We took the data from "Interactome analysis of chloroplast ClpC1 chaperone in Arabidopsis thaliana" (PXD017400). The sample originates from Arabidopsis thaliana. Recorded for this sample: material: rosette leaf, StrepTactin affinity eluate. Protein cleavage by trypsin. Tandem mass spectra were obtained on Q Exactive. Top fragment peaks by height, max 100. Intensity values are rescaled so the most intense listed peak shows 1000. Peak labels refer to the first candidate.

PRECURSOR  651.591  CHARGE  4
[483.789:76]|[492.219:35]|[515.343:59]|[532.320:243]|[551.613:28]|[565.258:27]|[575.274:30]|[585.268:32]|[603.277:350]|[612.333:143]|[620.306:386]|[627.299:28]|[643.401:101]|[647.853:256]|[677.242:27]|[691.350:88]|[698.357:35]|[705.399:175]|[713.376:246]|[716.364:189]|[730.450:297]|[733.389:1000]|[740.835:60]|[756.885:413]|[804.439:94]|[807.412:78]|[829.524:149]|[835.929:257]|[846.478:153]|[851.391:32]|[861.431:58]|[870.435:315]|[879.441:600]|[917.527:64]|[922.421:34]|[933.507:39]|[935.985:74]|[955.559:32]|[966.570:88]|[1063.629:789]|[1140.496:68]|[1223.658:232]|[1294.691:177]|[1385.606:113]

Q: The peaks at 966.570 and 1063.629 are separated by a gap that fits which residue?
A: Delta = 97.059; match: proline (P) (residue mass 97.053).

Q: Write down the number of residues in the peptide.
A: The peptide is 25 residues long.

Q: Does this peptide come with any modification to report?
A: Yes, namely carbamidomethylation on C14.

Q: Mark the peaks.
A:
730.450: y8
829.524: y9
966.570: y10
483.789: y10^2
1063.629: y11
532.320: y11^2
1223.658: y12
612.333: y12^2
1294.691: y13
647.853: y13^2
713.376: y14^2
756.885: y15^2
807.412: y16^2
835.929: y17^2
879.441: y18^2
935.985: y19^2
620.306: b5
733.389: b6
846.478: b7
933.507: b8
870.435: y18-H2O^2
603.277: b5-NH3
716.364: b6-NH3
705.399: a6

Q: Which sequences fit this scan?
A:
1. KTEFNILSGTSMAC[+57.0215]PHVSGAAALLK | high, 99%

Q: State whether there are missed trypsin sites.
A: 1 missed: after K1.